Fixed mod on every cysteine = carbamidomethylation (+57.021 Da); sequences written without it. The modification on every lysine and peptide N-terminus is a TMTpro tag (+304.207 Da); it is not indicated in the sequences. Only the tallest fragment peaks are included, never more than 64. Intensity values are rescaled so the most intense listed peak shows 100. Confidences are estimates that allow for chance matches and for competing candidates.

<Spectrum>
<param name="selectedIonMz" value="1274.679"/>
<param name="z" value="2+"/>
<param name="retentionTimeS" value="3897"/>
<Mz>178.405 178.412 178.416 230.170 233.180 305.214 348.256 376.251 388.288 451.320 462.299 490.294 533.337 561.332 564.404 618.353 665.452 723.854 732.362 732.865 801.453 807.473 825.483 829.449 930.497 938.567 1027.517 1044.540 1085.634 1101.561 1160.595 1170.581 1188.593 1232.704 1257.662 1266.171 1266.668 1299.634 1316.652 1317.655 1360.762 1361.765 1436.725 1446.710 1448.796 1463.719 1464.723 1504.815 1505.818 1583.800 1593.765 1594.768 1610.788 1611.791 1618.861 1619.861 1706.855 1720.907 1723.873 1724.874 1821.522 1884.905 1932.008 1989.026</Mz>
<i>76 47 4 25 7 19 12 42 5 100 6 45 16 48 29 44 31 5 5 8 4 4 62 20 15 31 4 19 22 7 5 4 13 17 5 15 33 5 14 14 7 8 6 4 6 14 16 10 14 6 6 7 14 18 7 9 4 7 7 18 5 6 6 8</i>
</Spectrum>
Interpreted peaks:
mz,ion
451.320,y1+
564.404,y2+
665.452,y3+
825.483,y4+
938.567,y5+
1085.634,y6+
1232.704,y7+
1360.762,y8+
1504.815,y10+
1618.861,y11+
376.251,b1+
490.294,b2+
561.332,b3+
618.353,b4+
829.449,b6+
930.497,b7+
1044.540,b8+
1101.561,b9+
1188.593,b10+
1316.652,b11+
1463.719,b12+
1610.788,b13+
1723.873,b14+
807.473,y4-H2O+
1027.517,b8-NH3+
1170.581,b10-H2O+
1299.634,b11-NH3+
1593.765,b13-NH3+
1706.855,b14-NH3+
348.256,a1+
462.299,a2+
533.337,a3+
801.453,a6+
1160.595,a10+
1266.171,p-NH3++
305.214,cleaved tag
1266.668,p-NH3++ iso1
1317.655,b11+ iso1
1361.765,y8+ iso1
1464.723,b12+ iso1
1505.818,y10+ iso1
1594.768,b13-NH3+ iso1
1611.791,b13+ iso1
1619.861,y11+ iso1
Interpretation: ANAGPNTNGSQFFICTIK [99%]
Molecular formula: C100[13C]14H180N26[15N]4O33S
Bond coverage: 16 of 17
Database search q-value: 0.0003
Source protein: Peptidyl-prolyl cis-trans isomerase F, mitochondrial (PPIF, P30405)
Location: 143-160
Protein's organism: Homo sapiens
Precursor neutral mass: 2547.343 Da
Specificity: one end was not made by the enzyme
Order not shown by the fragments: P5-N6

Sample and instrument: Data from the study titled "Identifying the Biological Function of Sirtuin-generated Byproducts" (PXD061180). organism=Homo sapiens. Cleaved with trypsin. Recorded with HCD fragmentation (instrument: Orbitrap Fusion Lumos).